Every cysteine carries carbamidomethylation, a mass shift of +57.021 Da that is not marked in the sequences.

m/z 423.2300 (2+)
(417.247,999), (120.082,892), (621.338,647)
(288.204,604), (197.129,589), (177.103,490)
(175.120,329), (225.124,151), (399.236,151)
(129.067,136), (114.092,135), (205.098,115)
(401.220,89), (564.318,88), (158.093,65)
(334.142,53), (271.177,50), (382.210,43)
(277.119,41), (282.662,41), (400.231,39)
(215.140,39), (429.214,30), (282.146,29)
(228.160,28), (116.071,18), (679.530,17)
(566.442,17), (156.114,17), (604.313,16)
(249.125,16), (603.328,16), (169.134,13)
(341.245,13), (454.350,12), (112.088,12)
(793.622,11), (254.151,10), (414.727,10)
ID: [Gln->pyro-Glu]-QIGFEIR
Probability correct: 0.90
Calculated mass: 844.4443 Da
Precursor error: +1.4 ppm
Share of listed intensity explained: 91%
Bonds covered: 5 of 6
Species: Homo sapiens
Precursor neutral mass: 844.445 Da
Order not fixed by the main ion series: Q1-I2
Annotated peaks: 112.088 -> immonium R-NH3 | 120.082 -> immonium F | 158.093 -> y1-NH3 | 175.120 -> y1 | 177.103 -> internal-GF-CO | 197.129 -> a2 | 205.098 -> internal-GF | 225.124 -> b2 | 249.125 -> internal-FE-CO | 254.151 -> a3 | 271.177 -> y2-NH3 | 277.119 -> internal-FE | 282.146 -> b3 | 282.662 -> y4++ | 288.204 -> y2 | 334.142 -> internal-GFE | 399.236 -> y3-H2O | 401.220 -> a4 | 417.247 -> y3 | 429.214 -> b4 | 564.318 -> y4 | 603.328 -> y5-H2O | 604.313 -> y5-NH3 | 621.338 -> y5

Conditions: Species: Homo sapiens. The sample was digested using trypsin. Note that fragmentation was by HCD.